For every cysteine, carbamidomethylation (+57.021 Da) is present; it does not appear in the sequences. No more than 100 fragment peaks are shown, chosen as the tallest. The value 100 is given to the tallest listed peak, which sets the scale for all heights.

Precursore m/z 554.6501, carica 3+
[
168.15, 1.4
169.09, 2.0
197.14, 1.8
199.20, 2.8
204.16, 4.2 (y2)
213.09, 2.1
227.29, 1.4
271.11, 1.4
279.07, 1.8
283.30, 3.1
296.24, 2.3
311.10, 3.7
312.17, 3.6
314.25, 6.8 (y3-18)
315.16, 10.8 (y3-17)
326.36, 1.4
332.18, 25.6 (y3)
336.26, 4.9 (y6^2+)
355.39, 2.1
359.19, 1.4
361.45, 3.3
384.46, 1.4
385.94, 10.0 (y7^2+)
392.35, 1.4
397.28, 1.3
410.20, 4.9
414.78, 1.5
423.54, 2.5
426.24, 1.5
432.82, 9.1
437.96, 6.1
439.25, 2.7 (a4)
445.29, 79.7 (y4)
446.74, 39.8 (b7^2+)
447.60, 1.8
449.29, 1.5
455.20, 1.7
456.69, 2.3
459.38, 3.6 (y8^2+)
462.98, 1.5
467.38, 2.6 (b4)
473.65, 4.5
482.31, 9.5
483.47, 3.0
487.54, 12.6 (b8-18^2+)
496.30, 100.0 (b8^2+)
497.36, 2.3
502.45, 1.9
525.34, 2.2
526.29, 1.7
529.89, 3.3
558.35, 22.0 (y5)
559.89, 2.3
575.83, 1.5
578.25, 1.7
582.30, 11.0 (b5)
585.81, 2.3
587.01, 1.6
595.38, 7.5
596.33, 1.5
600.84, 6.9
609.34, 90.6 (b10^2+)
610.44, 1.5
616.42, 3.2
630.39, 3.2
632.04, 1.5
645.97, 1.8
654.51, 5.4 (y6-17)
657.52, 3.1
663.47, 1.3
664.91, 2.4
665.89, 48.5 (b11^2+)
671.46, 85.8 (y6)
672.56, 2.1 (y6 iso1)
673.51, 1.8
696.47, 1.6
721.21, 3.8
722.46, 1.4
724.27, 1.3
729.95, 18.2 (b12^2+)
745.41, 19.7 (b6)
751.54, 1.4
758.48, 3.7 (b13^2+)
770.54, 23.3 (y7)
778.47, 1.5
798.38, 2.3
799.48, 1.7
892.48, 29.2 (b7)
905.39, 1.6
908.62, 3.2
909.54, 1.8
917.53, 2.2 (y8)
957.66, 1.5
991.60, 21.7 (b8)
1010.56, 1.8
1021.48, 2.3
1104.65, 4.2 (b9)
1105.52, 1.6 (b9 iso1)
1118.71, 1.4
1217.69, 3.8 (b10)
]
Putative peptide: NRPVDYFVLLLQGK
How sure: high, 99%
Next best: n/a
PTMs: none
Precursor mass error: -1.0 ppm
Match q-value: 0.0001
Protein: Metal transporter CNNM1 (Cnnm1, Q0GA42)
Protein positions: 665-678
Species: Mus musculus
Neutral mass: 1660.928 Da

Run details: The study's record names Mus musculus and Rattus norvegicus. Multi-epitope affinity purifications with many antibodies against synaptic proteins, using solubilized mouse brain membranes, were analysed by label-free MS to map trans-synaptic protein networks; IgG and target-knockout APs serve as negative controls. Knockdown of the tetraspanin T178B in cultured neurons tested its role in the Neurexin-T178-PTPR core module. The sample: material: brain membrane fraction; genotype: NRX3 knockout; treatment: affinity purification with anti-NRX3; method: Orbitrap Elite, CID top10. Protease for the digest: trypsin. Method used for fragmentation: CID. Low-resolution MS/MS; allow 0.5 m/z on fragment masses.